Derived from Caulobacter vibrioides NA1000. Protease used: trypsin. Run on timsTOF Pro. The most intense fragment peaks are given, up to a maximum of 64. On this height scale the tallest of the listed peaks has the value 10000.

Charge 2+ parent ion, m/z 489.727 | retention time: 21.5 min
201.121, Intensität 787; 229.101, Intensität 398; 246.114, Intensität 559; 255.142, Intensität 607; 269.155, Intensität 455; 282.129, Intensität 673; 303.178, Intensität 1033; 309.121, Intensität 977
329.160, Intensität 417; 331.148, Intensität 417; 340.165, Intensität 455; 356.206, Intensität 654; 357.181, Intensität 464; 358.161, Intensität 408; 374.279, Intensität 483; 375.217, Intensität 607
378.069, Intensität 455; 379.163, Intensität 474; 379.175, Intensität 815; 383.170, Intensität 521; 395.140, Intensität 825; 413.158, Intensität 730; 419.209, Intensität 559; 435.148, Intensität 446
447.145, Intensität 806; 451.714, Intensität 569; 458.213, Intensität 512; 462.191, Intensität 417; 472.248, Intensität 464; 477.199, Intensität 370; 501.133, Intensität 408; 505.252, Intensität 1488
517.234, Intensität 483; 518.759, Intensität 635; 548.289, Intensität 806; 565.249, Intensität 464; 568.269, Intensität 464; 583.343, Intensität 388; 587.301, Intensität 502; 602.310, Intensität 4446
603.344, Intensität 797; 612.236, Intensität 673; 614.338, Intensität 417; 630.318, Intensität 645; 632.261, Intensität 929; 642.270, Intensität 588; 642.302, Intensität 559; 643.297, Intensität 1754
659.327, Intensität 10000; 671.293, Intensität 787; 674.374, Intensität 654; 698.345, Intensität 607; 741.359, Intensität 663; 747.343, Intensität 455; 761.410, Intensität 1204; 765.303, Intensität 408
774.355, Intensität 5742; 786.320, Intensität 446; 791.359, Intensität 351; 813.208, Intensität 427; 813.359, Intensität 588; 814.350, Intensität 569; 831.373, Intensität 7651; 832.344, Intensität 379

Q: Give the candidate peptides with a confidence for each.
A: FGDGPMQAR [99%]

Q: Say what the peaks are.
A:
internal PM	229.101
y3-NH3	357.181
y7-NH3²⁺	379.163
y4	505.252
y5	602.310
y6-NH3	642.302
y6	659.327
y7	774.355
b8-H2O	786.320
y8-H2O	813.359
y8-NH3	814.350
y8	831.373

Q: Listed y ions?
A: y4, y5, y6, y7 and y8.

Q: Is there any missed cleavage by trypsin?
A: None were missed.

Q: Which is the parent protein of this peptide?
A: Translocation and assembly module TamB C-terminal domain-containing protein (CCNA_01676, A0A0H3C8I6), residues 814 to 822.

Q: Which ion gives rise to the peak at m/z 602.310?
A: At m/z 602.310: y5, corresponding to the last 5 residues (PMQAR), charge 1+.